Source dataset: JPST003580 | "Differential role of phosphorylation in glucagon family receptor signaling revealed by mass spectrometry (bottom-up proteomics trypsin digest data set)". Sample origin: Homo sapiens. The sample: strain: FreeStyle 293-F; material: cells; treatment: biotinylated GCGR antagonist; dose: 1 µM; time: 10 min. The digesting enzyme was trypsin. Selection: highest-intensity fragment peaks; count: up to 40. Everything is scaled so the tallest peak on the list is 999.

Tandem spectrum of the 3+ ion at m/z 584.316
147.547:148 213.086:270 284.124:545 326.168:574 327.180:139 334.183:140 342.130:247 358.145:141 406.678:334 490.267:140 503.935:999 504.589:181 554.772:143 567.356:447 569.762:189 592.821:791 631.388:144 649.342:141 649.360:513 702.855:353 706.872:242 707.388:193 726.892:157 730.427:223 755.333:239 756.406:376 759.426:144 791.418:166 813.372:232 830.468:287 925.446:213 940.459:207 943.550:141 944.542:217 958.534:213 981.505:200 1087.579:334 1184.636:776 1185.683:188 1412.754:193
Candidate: GLAPDLPEDLYH[+57.0215]LIK
Estimated confidence: 65%
Other contenders: -
Annotation:
567.356,y4
730.427,y5
958.534,y7
1087.579,y8
1184.636,y9
592.821,y9²⁺
649.360,y10²⁺
1412.754,y11
706.872,y11²⁺
503.935,y12³⁺
284.124,int(APD)
342.130,int(PED)